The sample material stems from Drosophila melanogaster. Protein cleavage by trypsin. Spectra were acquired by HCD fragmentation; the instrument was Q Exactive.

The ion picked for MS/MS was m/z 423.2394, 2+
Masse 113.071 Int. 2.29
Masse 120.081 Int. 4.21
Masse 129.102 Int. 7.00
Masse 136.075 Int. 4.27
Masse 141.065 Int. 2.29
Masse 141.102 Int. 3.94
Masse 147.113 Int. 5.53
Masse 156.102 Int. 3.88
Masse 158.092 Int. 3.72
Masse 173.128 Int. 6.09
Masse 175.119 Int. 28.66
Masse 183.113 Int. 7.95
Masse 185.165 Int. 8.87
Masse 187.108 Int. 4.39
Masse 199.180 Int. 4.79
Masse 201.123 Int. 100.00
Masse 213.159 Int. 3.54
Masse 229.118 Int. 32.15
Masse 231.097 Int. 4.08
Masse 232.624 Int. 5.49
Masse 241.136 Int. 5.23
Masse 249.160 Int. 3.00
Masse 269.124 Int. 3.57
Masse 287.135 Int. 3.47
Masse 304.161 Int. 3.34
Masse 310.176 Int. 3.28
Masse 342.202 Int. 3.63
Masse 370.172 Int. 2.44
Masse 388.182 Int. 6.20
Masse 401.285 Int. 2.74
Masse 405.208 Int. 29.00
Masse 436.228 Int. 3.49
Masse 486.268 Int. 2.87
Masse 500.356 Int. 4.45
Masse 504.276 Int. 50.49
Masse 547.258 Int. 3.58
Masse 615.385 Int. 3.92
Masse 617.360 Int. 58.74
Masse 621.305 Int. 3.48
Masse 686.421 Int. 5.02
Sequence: DLLVTER - very strong
Molecular formula: C36H64N10O13 | Calculated monoisotopic mass: 844.4654 Da | Backbone bonds with an ion: 5 of 6 | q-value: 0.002 | Measured neutral mass: 844.464 Da | Order not shown by the fragments: D1-L2
Fragment matches: {"201.123": "a2", "617.360": "y5", "504.276": "y4", "229.118": "b2", "405.208": "y3", "175.119": "y1", "185.165": "int. LV-CO", "388.182": "y3-NH3", "231.097": "int. TE", "158.092": "y1-NH3", "342.202": "b3", "213.159": "int. LV", "287.135": "y2-NH3", "304.161": "y2", "486.268": "y4-H2O"}